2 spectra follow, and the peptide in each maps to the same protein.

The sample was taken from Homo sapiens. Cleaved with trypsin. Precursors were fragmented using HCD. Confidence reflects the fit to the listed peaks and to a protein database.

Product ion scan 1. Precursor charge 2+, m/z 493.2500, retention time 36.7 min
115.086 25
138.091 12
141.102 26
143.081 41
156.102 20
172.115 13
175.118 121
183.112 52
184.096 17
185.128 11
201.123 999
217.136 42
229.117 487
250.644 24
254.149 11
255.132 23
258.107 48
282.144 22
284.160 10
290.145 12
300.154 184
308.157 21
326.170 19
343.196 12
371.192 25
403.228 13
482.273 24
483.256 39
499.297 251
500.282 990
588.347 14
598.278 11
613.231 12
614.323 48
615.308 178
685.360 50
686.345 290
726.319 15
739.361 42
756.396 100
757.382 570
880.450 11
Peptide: DLAADPLN[Deamidated]R (confidence 0.99)
Fragment assignments: 115.09 = internal AA-CO; 143.08 = internal AA; 175.12 = y1; 185.13 = internal LA; 201.12 = a2; 229.12 = b2; 250.64 = y4 2+; 258.11 = internal AAD; 282.14 = b3-H2O; 290.15 = y2; 300.15 = b3; 308.16 = y5 2+; 326.17 = internal DPL; 343.20 = a4; 371.19 = b4; 403.23 = y3; 482.27 = y4-H2O; 483.26 = y4-NH3; 500.28 = y4; 598.28 = y5-NH3; 615.31 = y5; 686.35 = y6; 757.38 = y7

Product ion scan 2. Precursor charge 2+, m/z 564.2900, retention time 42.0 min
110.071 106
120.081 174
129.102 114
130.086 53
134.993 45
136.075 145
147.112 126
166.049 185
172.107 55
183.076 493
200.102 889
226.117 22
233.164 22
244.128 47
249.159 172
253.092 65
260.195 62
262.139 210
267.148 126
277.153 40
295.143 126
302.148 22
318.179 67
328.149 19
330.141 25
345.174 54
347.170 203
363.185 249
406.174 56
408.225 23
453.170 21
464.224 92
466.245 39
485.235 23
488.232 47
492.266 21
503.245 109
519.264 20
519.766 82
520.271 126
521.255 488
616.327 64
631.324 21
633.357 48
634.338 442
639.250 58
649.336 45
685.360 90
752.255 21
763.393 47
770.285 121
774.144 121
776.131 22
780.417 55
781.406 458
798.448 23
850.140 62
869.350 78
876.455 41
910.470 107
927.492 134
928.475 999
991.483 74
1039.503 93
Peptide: AQFFLGTTN[Deamidated]K (confidence 0.99)
Fragment assignments: 120.08 = imm(F); 129.10 = y1-H2O; 130.09 = y1-NH3; 147.11 = y1; 172.11 = a2; 183.08 = b2-NH3; 200.10 = b2; 244.13 = y2-H2O; 262.14 = y2; 267.15 = internal FF-CO; 295.14 = internal FF; 318.18 = internal FLG; 330.14 = b3-NH3; 345.17 = y3-H2O; 347.17 = b3; 363.19 = y3; 408.23 = internal FFL; 503.25 = y5-H2O; 519.77 = y9-H2O 2+; 521.26 = y5; 616.33 = y6-H2O; 634.34 = y6; 763.39 = y7-H2O; 781.41 = y7; 910.47 = y8-H2O; 928.48 = y8; 1039.50 = y9-NH3

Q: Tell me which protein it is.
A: Armadillo repeat-containing protein 1 (ARMC1, Q9NVT9).

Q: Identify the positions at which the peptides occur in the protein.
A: DLAADPLNR (23-31), AQFFLGTTNK (131-140).

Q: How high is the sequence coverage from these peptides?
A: Coverage 7% (19/282 residues).